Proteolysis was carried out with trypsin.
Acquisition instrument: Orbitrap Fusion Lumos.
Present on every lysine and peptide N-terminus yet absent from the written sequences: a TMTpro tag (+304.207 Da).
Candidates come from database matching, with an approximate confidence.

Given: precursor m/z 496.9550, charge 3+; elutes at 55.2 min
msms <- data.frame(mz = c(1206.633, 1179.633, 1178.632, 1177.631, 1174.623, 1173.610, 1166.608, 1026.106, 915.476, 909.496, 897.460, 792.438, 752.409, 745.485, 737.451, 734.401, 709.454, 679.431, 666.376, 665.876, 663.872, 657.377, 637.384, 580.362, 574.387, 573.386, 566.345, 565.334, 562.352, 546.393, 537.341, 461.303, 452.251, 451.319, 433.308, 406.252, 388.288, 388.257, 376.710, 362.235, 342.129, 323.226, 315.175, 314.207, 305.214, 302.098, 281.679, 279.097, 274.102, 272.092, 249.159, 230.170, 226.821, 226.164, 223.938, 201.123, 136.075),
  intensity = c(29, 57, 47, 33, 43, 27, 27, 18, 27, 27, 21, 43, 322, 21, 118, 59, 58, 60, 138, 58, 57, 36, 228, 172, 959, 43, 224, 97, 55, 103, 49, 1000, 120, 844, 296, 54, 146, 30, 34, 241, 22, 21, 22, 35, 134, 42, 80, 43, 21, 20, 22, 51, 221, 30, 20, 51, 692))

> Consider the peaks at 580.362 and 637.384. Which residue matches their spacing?
The gap is 57.022, which matches glycine (G), residue mass 57.021.

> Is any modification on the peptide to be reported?
Modified: yes (deamidation on N5).

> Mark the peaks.
136.075: immonium Y | 226.164: y1++ | 279.097: int YN[Deamidated] | 281.679: y2-H2O++ | 302.098: int N[Deamidated]GE | 305.214: tag ion | 362.235: b1 | 376.710: y4++ | 433.308: a2 | 451.319: y1 | 461.303: b2 | 546.393: a3 | 562.352: y2-H2O | 574.387: b3 | 580.362: y2 | 637.384: y3 | 709.454: a4 | 734.401: y4-H2O | 737.451: b4 | 752.409: y4 | 897.460: y5-H2O | 909.496: b6 | 915.476: y5

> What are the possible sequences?
GVLYN[Deamidated]GEK
Estimated confidence: 99%
Close rivals: nothing close

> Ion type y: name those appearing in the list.
y1, y2, y3, y4 and y5.